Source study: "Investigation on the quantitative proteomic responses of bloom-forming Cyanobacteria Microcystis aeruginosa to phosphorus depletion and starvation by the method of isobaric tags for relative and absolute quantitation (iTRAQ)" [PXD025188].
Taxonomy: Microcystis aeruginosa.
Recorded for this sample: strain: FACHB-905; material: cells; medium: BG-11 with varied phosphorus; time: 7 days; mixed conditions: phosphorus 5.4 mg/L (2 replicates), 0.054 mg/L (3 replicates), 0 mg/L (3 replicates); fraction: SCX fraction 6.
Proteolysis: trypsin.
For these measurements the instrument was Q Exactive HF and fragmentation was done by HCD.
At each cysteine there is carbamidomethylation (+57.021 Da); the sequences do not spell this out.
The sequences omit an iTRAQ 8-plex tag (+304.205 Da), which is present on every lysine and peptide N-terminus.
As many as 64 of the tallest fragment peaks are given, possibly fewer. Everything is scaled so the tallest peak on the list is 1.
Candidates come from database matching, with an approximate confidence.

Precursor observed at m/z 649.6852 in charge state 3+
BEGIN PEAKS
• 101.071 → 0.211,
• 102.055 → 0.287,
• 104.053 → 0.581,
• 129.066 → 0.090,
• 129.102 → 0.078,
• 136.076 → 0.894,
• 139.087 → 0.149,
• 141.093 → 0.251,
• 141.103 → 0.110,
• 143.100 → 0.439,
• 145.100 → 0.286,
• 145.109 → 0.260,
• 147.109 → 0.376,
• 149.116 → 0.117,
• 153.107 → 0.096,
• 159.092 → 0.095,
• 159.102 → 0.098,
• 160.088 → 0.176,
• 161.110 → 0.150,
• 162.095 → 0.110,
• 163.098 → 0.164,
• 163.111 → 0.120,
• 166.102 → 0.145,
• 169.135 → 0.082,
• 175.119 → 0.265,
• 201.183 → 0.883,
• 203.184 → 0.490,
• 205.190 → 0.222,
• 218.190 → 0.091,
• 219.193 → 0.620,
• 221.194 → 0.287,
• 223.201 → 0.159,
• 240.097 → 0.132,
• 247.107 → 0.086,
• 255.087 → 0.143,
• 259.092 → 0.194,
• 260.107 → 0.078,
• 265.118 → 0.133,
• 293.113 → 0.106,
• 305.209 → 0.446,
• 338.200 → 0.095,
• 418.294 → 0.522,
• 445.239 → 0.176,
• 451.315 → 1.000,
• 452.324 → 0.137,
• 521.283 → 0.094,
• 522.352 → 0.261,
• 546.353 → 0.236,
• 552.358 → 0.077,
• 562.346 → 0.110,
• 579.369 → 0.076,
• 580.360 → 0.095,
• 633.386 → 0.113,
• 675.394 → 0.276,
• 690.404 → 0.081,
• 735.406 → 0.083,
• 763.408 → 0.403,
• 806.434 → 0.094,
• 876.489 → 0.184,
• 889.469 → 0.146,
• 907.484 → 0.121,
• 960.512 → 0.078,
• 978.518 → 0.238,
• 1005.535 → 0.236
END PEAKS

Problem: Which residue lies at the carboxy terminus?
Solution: K (lysine).

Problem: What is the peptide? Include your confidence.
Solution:
1. LQEMTAMMQQK, fairly confident

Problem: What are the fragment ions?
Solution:
m/z 451.315: y1 +K
m/z 579.369: y2 +Q
m/z 418.294: b1 +L
m/z 546.353: b2 +Q
m/z 675.394: b3 +E
m/z 806.434: b4 +M
m/z 907.484: b5 +T
m/z 978.518: b6 +A
m/z 562.346: y2-NH3
m/z 690.404: y3-NH3
m/z 889.469: b5-H2O
m/z 960.512: b6-H2O
m/z 101.071: imm Q
m/z 102.055: imm E
m/z 104.053: imm M
m/z 305.209: tag ion

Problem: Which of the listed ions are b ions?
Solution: b1, b2, b3, b4, b5 and b6.

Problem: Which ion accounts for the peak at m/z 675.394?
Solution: The signal at m/z 675.394 corresponds to b3, namely the first 3 residues (LQE), charge 1+.

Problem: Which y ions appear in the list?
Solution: y1 and y2.

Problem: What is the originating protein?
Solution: Heat shock protein 90 (htpG, B0JQV2), residues 563 to 573.